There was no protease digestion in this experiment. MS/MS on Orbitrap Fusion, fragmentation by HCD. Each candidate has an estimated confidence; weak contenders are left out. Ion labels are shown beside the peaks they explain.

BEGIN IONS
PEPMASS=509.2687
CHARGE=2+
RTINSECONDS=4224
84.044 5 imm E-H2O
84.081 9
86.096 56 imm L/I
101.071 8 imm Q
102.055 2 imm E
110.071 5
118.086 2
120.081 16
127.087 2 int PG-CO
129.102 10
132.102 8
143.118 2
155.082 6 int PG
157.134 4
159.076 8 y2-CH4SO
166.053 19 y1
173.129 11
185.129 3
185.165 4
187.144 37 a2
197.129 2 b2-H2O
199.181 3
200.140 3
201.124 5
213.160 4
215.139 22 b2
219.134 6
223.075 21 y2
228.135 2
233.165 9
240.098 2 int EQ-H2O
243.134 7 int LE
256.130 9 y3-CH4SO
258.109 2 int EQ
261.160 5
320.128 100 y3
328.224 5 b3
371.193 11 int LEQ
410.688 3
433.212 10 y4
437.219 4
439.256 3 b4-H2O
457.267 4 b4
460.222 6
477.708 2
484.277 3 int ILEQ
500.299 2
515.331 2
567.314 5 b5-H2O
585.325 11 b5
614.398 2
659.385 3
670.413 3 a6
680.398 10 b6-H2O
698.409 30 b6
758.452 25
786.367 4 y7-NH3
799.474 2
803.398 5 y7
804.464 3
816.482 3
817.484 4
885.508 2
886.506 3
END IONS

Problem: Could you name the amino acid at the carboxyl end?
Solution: Residue: methionine (M).

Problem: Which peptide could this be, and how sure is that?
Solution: TILEQIPGM[Oxidation], probability 99%

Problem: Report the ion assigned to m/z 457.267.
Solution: m/z 457.267 is due to b4, that is, the first 4 residues (TILE), charge 1+.

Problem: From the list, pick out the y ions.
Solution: y1, y2, y3, y4 and y7.

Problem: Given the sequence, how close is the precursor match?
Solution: Calculated m/z 509.2679 implies an error of +1.6 ppm.

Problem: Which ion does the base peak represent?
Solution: For m/z 320.128, the assignment is y3: the last 3 residues (PGM), charge 1+.